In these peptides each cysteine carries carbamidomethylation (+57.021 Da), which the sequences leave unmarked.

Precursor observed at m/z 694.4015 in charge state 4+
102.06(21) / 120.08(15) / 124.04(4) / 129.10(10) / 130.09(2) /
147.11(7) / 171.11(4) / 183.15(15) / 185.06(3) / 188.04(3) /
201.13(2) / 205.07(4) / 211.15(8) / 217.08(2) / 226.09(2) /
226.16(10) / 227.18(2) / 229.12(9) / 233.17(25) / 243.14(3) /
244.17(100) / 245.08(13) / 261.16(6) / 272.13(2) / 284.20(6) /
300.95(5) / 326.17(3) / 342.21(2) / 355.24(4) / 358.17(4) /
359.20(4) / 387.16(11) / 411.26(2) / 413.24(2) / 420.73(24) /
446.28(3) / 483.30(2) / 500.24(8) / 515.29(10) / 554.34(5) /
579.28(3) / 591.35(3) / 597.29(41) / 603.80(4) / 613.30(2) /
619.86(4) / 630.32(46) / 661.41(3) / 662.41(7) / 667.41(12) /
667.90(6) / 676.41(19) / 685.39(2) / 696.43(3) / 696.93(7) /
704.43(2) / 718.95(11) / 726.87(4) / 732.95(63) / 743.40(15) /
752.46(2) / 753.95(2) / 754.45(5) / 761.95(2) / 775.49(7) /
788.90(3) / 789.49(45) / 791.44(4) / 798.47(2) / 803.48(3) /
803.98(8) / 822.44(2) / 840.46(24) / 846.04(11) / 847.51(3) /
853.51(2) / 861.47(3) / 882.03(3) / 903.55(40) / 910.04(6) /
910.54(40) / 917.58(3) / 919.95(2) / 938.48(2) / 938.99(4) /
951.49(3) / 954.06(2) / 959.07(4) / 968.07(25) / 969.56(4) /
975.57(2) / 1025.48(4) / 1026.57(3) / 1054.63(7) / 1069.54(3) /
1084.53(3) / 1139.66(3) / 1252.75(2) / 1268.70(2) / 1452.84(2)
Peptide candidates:
1) LGIAQAIIHHPSLLILDEPLN[Deamidated]GVDPK, 0.99
Molecular formula: C127H208N32O37; Bonds covered: 19 of 25; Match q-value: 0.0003; Measured neutral mass: 2773.577 Da
Identified fragments:
  102.06 imm. E
  129.10 y1-H2O
  130.09 y1-NH3
  147.11 y1
  171.11 b2
  183.15 int. PL-CO
  201.13 int. SL
  211.15 int. PL
  217.08 int. DE-CO
  226.16 y2-H2O
  227.18 int. II
  229.12 int. LD
  244.17 y2
  245.08 int. DE
  272.13 int. N[Deamidated]GV
  284.20 b3
  326.17 int. PLN[Deamidated]
  342.21 int. ILD
  355.24 b4
  358.17 int. LDE
  359.20 y3
  387.16 int. N[Deamidated]GVD
  411.26 int. PSLL
  420.73 y8^2+
  483.30 b5
  515.29 y5
  554.34 b6
  597.29 int. PLN[Deamidated]GVD
  613.30 y6-NH3
  619.86 b12^2+
  630.32 y6
  667.41 b13-H2O^2+
  676.41 b13^2+
  732.95 b14^2+
  743.40 y7
  789.49 b15^2+
  822.44 y8-H2O
  840.46 y8
  846.04 b16^2+
  903.55 b17^2+
  951.49 y9-H2O
  959.07 b18-H2O^2+
  968.07 b18^2+
  1054.63 b10
  1084.53 y10

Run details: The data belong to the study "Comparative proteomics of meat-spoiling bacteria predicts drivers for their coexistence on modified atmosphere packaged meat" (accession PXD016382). Recorded for this sample: material: bacterial cells; medium: meat simulation medium; time: exponential growth phase. Protease used: trypsin. Precursors were fragmented using HCD; instrument: Q Exactive HF-X.